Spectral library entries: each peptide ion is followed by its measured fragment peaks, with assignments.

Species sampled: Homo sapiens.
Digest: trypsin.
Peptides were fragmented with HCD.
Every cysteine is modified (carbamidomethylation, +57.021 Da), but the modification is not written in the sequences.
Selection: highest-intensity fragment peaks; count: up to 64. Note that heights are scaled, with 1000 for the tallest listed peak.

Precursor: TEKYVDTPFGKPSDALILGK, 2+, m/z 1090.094
129.103 / 1000 y1-H2O
1342.785 / 729 y13
913.542 / 710 y9
522.261 / 708 b4
317.221 / 618 y3
621.327 / 495 b5
204.136 / 479 y2
614.425 / 416 y6
1443.830 / 410 y14
736.356 / 381 b6
484.243 / 353 int. PSDAL
1026.567 / 342
430.307 / 328 y4
504.250 / 292 b4-H2O
371.159 / 275 int. PSDA
1558.865 / 253 y15
186.126 / 248 y2-H2O
1081.084 / 248 p-H2O++
300.121 / 245 int. PSD
432.479 / 242
982.574 / 237
359.195 / 236 b3
607.312 / 232
819.405 / 204
1098.661 / 202 y11
837.406 / 200 b7
1073.526 / 198
597.330 / 195 int. PSDALI
589.301 / 195
430.250 / 172 int. PFGK
456.253 / 116
782.449 / 115
1266.637 / 114 b11
147.114 / 107 y1
2241.863 / 99
274.158 / 99
136.077 / 98 Y immonium
391.235 / 96 int. KYV
1267.659 / 89
130.088 / 85 y1-NH3
217.135 / 84
1139.673 / 83
729.359 / 82
1565.763 / 82 b14
1016.536 / 81
1240.931 / 81
1657.920 / 80 y16
800.397 / 79
110.072 / 79
1862.932 / 79
341.185 / 78 b3-H2O
302.152 / 77 int. PFG
432.536 / 77
282.110 / 77 int. PSD-H2O
1541.841 / 74 y15-NH3
1060.988 / 72
931.980 / 70 b17++
908.470 / 70
373.225 / 70
923.487 / 69
506.267 / 66 int. KYVD
901.451 / 65
240.136 / 65
1188.366 / 64
Estimated probability: 99%

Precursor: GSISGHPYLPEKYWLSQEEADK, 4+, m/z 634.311
760.032 / 1000 y19+++ isotope
998.489 / 879 y16++
806.352 / 810 y7
759.699 / 656 y19+++
282.120 / 588 int. SGH
919.436 / 519 y8
797.727 / 491 y20+++ isotope
811.887 / 420 y13++
1105.515 / 409 y9
655.320 / 351
129.102 / 350 y1-H2O
240.134 / 318 b3-H2O
110.072 / 318 H immonium
797.394 / 300 y20+++
173.129 / 263 int. SI-CO
261.124 / 255 b6-H2O++
1268.582 / 243 y10
145.061 / 231 b2
838.516 / 230
768.403 / 225
117.066 / 209 a2
195.088 / 196 int. GH
591.258 / 189 y5
395.203 / 183 int. ISGH
264.109 / 173 int. SGH-H2O
868.429 / 168 y14++
712.013 / 162 y17+++ isotope
719.319 / 155 y6
333.176 / 153 y3
367.209 / 153
374.207 / 147 int. PYL
355.197 / 144 int. PEK
666.329 / 140
1622.773 / 138 y13
462.220 / 137 y4
817.424 / 135 int. PEKYWL
233.129 / 127
736.372 / 126
262.143 / 117 y2
147.113 / 116 y1
136.076 / 105 Y immonium
586.789 / 105
350.150 / 102 int. YW
698.839 / 101 y11++
731.023 / 100
881.416 / 99
950.469 / 95
201.124 / 87 int. SI
754.026 / 86
722.371 / 85
989.984 / 84
994.499 / 84
711.680 / 81 y17+++
227.103 / 80 int. PE
702.291 / 79 y6-NH3
518.260 / 77 int. PEKY
159.092 / 75 W immonium
1009.505 / 75 b10
167.093 / 74 y3++
130.086 / 73 y1-NH3
704.342 / 72 int. PEKYW
799.372 / 70 b8
377.188 / 69
643.334 / 69
Estimated probability: 99%

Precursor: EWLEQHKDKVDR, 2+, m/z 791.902
783.393 / 1000 p-NH3++
782.895 / 784 p-H2O++
175.118 / 647 y1
316.129 / 328 b2
517.303 / 301 y4
897.488 / 282 y7
760.418 / 215 y6
632.330 / 212 y5
1025.536 / 207 y8
137.116 / 190
898.479 / 174
634.336 / 173 y10++
298.117 / 171 b2-H2O
1154.581 / 159 y9
1408.649 / 156 b11
774.373 / 155
288.133 / 92 a2
728.373 / 85
1267.660 / 82 y10
504.759 / 82 y8-NH3++
727.880 / 77 y11++ isotope
727.375 / 74 y11++
429.211 / 72 b3
411.199 / 70 b3-H2O
157.060 / 69
609.379 / 67
773.892 / 53
133.127 / 52
823.358 / 52 b6
449.248 / 52 y7++
751.760 / 50
1535.382 / 49
624.321 / 49
577.790 / 46 y9++
110.071 / 45 H immonium
130.064 / 45
129.101 / 43
608.143 / 43
719.381 / 43
547.828 / 43
349.196 / 42
164.362 / 40
602.938 / 40
342.388 / 38
209.330 / 36
185.129 / 36
204.045 / 35
178.936 / 32
Estimated probability: 99%

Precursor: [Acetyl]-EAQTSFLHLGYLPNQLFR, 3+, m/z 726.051
774.426 / 1000 y6
1107.595 / 799 y9
903.487 / 511 y15++
1220.681 / 438 y10
959.008 / 345 y16-NH3++
215.103 / 331 a2
679.377 / 291 y11++
967.522 / 282 y16++
197.092 / 268
207.077 / 267
225.087 / 249 b2-H2O
387.716 / 248 y6++
852.962 / 205 y14++
136.076 / 204 Y immonium
144.066 / 192 a1
120.081 / 183 F immonium
110.071 / 178 H immonium
887.507 / 170 y7
243.098 / 149 b2
179.082 / 144
102.055 / 143 E immonium
1357.744 / 142 y11
1050.567 / 115 y8
846.474 / 109
371.157 / 104 b3
660.394 / 103
699.382 / 98
101.071 / 97 Q immonium
958.519 / 97 y16-H2O++
586.297 / 94
1271.588 / 93 b11-H2O
677.377 / 85 y5
126.055 / 85
175.119 / 81 y1
809.451 / 77 y13++
949.995 / 76
894.485 / 76 y15-H2O++
1003.030 / 72 y17++
735.906 / 72 y12++
757.402 / 71 y6-NH3
242.114 / 69
159.091 / 69
919.462 / 64 b16-NH3++
1358.731 / 63
1030.482 / 63
1289.621 / 61 b11
388.223 / 61
260.123 / 57
185.165 / 56
993.526 / 55
558.307 / 54
639.344 / 53
353.148 / 51 b3-H2O
950.446 / 51
213.159 / 51
1051.555 / 49
1032.535 / 47
251.149 / 47 int. LH
827.433 / 46
860.087 / 45
820.800 / 45
598.340 / 45
1183.598 / 44
1003.550 / 44
Estimated probability: 90%

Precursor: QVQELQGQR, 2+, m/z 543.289
858.440 / 1000 y7
534.282 / 957 p-H2O++
730.383 / 533 y6
200.139 / 448 a2
488.256 / 391 y4
601.340 / 351 y5
360.198 / 343 y3
183.112 / 279
339.165 / 276 b3-NH3
182.128 / 177
420.719 / 165 y7-H2O++
468.209 / 163 b4-NH3
228.133 / 159 b2
841.412 / 159 y7-NH3
210.123 / 140 b2-H2O
101.071 / 135 a1
175.118 / 121 y1
258.108 / 103 int. QE
211.107 / 95 b2-NH3
525.769 / 91
957.510 / 90 y8
471.228 / 72 y4-NH3
338.180 / 70 b3-H2O
129.102 / 65
712.365 / 48 y6-H2O
241.082 / 44
136.075 / 38
840.443 / 37
354.162 / 35
303.178 / 32 y2
120.080 / 31
525.277 / 31
429.724 / 30 y7++
688.336 / 29
527.029 / 29
343.172 / 28 y3-NH3
467.221 / 28 b4-H2O
110.071 / 28
356.195 / 27 b3
823.406 / 27
371.188 / 26
875.403 / 26
155.118 / 26
129.065 / 25
586.452 / 23
967.504 / 22
311.170 / 21
412.204 / 20
869.409 / 20
264.651 / 20
183.149 / 20
192.942 / 19
440.217 / 19
556.837 / 18
240.097 / 18 int. QE-H2O
296.732 / 17
256.539 / 17
118.368 / 17
203.997 / 16
212.468 / 16
365.407 / 16
321.196 / 16
213.088 / 15
395.468 / 15
Estimated probability: 99%

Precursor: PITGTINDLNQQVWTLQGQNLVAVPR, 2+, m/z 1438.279
272.172 / 1000 y2
442.277 / 432 y4
371.240 / 272 y3
409.944 / 266
953.552 / 255 y9
175.119 / 197 y1
541.346 / 189 y5
183.149 / 183 a2
1481.827 / 148 y13
1295.738 / 148 y12
1081.610 / 133 y10
768.472 / 122 y7
411.939 / 97
255.146 / 87 y2-NH3
1194.692 / 81 y11
1581.933 / 62
211.145 / 47 b2
158.092 / 39 y1-NH3
368.218 / 35
812.417 / 34 b8
452.253 / 34 b5-H2O
1395.703 / 31
228.134 / 29 int. IN
1850.144 / 29
881.075 / 29
654.438 / 26
1007.268 / 25
583.336 / 25
338.873 / 24
1016.741 / 23
195.114 / 22
115.087 / 21
257.124 / 19 int. QQ
157.107 / 19 y1-H2O
238.118 / 19
116.071 / 17
136.734 / 15
136.074 / 14
123.826 / 13
114.136 / 12
132.596 / 11
Estimated probability: 98%